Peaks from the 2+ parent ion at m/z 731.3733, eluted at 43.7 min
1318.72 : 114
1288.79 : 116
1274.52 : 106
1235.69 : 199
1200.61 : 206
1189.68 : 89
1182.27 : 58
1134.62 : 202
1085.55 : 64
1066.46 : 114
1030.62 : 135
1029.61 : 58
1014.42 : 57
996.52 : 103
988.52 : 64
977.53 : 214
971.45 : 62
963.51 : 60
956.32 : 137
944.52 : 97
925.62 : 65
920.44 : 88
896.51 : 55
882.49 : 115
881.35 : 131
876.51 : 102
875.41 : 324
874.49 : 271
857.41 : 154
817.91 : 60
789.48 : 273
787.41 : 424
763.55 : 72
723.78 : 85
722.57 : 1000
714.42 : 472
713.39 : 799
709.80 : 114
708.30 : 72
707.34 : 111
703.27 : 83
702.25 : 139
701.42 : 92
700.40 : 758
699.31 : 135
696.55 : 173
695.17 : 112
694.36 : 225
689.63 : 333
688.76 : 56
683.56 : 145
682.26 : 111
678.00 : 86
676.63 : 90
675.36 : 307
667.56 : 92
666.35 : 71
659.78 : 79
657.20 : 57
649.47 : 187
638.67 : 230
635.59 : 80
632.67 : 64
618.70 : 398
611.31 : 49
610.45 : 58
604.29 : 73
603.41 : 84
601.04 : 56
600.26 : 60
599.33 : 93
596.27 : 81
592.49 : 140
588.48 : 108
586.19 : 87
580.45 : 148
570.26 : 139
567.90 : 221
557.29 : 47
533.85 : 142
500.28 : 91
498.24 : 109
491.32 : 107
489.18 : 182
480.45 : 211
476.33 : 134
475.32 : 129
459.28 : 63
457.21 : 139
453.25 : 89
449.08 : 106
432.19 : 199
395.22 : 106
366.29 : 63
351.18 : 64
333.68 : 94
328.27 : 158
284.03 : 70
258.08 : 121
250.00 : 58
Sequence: LITM[Oxidation]LSSPNGEQR - confident, 99%
Modifications: oxidation on M4
Monoisotopic mass: 1460.7293 Da
Neutral mass: 1460.732 Da
Residues the ladder does not order: E11-R13
Fragment assignments:
y3: 432.19
y4: 489.18
y5: 603.41
y6: 700.40
y7: 787.41
y8: 874.49
y10: 1134.62
y10(2+): 567.90
y11: 1235.69
y11(2+): 618.70
b3: 328.27
b4: 475.32
b5: 588.48
b6: 675.36
b10: 1030.62
y8-NH3: 857.41
b4-H2O: 457.21
b5-H2O: 570.26
parent-H2O(2+): 722.57
y6+i: 701.42

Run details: Cleavage enzyme: trypsin. Ions fragmented via CID. Fragments were measured at unit resolution, so match them within 0.5 m/z.